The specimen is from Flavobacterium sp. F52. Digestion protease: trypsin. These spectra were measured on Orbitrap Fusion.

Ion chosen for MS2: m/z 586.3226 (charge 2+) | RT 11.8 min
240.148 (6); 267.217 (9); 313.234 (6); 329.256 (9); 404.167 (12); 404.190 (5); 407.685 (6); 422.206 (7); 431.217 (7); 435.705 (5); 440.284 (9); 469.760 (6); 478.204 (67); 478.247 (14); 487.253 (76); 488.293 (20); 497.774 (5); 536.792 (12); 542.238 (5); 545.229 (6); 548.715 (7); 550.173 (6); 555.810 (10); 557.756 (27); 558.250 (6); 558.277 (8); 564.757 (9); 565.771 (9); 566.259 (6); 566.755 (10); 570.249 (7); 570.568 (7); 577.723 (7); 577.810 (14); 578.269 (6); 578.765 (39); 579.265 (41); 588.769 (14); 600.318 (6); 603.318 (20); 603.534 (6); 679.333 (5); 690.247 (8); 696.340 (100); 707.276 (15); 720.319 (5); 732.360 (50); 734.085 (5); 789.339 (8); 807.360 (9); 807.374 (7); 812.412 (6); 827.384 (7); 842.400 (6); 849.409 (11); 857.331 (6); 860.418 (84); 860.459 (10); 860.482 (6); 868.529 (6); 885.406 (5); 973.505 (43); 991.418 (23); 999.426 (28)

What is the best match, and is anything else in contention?
- VVIQEDGQRK (99%)

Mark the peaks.
y7-NH3++ 422.206
b4+ 440.284
y8-H2O++ 478.247
y8++ 487.253
y4+ 488.293
y9++ 536.792
prec-NH3++ 577.810
y5+ 603.318
y6+ 732.360
y7-H2O+ 842.400
y7+ 860.418
y8+ 973.505

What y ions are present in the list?
y4, y5, y6, y7, y8 and y9.

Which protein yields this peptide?
3-hydroxyanthranilate 3,4-dioxygenase (nbaC, A0A444W2M7, Flavobacterium anhuiense), residues 68 to 77.

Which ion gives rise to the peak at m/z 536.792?
m/z 536.792 is due to y9++, that is, the last 9 residues (VIQEDGQRK), charge 2+.

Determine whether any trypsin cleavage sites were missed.
The enzyme failed to cut after R9, giving a count of 1.